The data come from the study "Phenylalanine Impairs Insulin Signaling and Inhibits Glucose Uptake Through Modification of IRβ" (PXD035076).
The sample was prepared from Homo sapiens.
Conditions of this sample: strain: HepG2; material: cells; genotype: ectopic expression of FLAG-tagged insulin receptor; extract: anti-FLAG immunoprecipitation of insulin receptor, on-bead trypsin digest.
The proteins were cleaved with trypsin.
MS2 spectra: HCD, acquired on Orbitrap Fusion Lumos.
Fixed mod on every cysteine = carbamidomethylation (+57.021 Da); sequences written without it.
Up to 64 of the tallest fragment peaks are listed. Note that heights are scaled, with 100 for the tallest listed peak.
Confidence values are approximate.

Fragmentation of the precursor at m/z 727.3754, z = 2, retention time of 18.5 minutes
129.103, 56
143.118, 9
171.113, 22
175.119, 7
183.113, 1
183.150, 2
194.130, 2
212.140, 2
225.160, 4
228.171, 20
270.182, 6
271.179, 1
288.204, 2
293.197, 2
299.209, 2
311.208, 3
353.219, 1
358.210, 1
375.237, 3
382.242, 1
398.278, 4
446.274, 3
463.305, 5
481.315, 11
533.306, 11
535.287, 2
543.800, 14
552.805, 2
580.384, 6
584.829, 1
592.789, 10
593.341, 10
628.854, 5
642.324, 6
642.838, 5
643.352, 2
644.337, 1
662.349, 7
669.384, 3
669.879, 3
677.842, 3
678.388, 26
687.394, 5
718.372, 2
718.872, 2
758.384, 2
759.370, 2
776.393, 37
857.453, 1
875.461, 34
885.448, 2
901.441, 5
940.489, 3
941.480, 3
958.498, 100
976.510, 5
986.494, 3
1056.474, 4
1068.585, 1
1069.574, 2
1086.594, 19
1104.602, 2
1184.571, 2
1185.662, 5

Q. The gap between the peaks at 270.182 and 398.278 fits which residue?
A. Delta = 128.096; match: lysine (K) (residue mass 128.095).

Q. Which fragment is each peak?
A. 175.119 = y1+ +R, 288.204 = y2+ +L, 375.237 = y3+ +S, 446.274 = y4+ +A, 533.306 = y5+ +S, 662.349 = y6+ +E, 776.393 = y7+ +N, 875.461 = y8+ +V, 1056.474 = y9+ +T(ph), 1184.571 = y10+ +K, 592.789 = y10++, 642.324 = y11++ +V, 677.842 = y12++ +A, 171.113 = b2+ +VA, 270.182 = b3+ +V, 398.278 = b4+ +K, 271.179 = y2-NH3+, 358.210 = y3-NH3+, 644.337 = y6-H2O+, 758.384 = y7-H2O+, 759.370 = y7-NH3+, 857.453 = y8-H2O+, 958.498 = y9-H3PO4+, 1086.594 = y10-H3PO4+, 543.800 = y10-H3PO4++, 1185.662 = y11-H3PO4+, 593.341 = y11-H3PO4++, 628.854 = y12-H3PO4++, 481.315 = b5-H3PO4+, 580.384 = b6-H3PO4+, 143.118 = a2+, 678.388 = precursor-H3PO4++, 718.372 = precursor-H2O++, 228.171 = VK internal, 299.209 = AVK internal, 718.872 = precursor-H2O++ M+1

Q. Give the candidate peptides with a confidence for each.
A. VAVKT(ph)VNESASLR (99%)

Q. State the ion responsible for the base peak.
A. At m/z 958.498: y9-H3PO4+, corresponding to the last 9 residues (TVNESASLR), charge 1+ after loss of phosphoric acid.

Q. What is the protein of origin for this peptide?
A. Insulin receptor (INSR, P06213), residues 1054 to 1066.

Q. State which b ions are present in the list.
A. b2, b3 and b4.

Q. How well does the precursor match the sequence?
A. The calculated m/z comes out at 727.3742, for an error of +1.7 ppm.